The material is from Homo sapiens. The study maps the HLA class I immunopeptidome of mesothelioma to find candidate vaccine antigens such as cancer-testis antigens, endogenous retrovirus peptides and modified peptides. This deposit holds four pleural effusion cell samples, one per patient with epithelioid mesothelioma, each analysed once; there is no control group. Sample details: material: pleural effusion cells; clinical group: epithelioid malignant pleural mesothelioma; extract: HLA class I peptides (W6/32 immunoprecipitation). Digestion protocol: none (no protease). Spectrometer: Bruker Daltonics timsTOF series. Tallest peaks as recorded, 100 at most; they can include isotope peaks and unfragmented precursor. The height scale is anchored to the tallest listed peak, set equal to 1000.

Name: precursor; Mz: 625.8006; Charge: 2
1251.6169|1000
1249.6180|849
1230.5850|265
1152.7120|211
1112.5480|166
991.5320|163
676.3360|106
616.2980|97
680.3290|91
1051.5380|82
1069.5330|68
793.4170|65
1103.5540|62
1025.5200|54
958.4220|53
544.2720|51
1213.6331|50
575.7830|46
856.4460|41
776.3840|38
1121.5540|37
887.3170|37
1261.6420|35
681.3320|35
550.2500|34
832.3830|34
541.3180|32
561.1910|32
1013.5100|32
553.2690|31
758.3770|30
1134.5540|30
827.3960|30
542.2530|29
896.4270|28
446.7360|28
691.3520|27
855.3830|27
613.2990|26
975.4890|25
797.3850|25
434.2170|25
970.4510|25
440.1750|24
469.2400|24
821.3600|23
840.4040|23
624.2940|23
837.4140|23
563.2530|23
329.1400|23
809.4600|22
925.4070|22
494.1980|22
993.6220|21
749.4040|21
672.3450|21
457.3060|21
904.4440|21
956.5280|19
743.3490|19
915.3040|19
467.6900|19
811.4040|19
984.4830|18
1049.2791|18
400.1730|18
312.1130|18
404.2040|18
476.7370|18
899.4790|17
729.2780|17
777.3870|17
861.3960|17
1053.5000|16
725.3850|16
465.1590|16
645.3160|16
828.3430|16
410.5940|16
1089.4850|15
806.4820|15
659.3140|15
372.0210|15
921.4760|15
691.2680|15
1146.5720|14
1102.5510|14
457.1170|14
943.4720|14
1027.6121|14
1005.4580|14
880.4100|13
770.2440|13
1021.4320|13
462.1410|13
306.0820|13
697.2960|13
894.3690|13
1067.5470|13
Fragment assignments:
* 680.33 = y5
* 1069.53 = b9
* 793.42 = y6
* 1103.55 = y9-H2O
* 776.38 = y6-NH3
* 1121.55 = y9
* 681.33 = y5 iso1
* 553.27 = b5-H2O
* 975.49 = y8-NH3
* 970.45 = b8
* 440.18 = b4-H2O
* 904.44 = y7-NH3
* 312.11 = b3-H2O
* 777.39 = y6-NH3 iso1
* 921.48 = y7
Best match: EEAQLQDRVY [very likely, 90%]
PTMs: none
Chemical formula: C53H83N15O20
Calculated mass: 1249.5939 Da
Error: -5.8 ppm
Matched intensity: 11%
Backbone bonds with an ion: 6 of 9
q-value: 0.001
Protein match: Transmembrane and coiled-coil domain-containing protein 6 (TMCO6, Q96DC7)
Residues whose order the peaks leave open: E2-A3, Q6-R8